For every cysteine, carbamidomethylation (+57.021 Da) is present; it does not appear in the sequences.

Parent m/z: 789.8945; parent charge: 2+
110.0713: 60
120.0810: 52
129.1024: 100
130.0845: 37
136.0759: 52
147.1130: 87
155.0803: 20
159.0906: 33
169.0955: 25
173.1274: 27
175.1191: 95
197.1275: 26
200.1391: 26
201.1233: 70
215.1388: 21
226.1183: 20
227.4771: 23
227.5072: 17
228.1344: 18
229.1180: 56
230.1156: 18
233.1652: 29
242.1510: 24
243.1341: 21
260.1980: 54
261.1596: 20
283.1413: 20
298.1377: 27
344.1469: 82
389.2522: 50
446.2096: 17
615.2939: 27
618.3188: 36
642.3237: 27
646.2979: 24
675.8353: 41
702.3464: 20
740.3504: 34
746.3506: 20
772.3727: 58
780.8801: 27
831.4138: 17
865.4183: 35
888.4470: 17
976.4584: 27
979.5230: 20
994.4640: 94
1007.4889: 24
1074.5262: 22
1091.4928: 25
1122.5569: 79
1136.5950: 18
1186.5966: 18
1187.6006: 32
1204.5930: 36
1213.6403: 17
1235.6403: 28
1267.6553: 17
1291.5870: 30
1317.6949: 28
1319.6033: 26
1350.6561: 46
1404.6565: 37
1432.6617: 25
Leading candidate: VEDLKEYICFLK + a sodium ion in place of a proton (+21.982 Da) (site open) (probable)
Protein match: Keratin, type II cytoskeletal 78 (KRT78, A6QNX5)
Residues: 230-241
Neutral mass: 1577.774 Da
Peaks accounted for: Imm-F = 120.0810, y1-18 = 129.1024, y1-17 = 130.0845, Imm-Y = 136.0759, y1 = 147.1130, a2 = 201.1233, b2 = 229.1180, int(FL-28) = 233.1652, y2 = 260.1980, int(FL) = 261.1596, b3 = 344.1469, y3-18 = 389.2522, y9(2+) = 618.3188, y10(2+) = 675.8353, y11(2+) = 740.3504, precursor-18(2+) = 780.8801, y7-18 = 976.4584, y7 = 994.4640, y8 = 1122.5569, y9 = 1235.6403, a10 = 1291.5870, b10 = 1319.6033, y10 = 1350.6561, b11 = 1432.6617

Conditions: Sampled organism(s): Bos taurus. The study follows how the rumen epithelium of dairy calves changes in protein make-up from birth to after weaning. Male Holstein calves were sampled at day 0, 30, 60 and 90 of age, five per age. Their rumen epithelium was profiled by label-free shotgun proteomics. Sample details: strain: Holstein; material: rumen epithelium. Digest: trypsin. Instrument and fragmentation method: Q Exactive HF, HCD.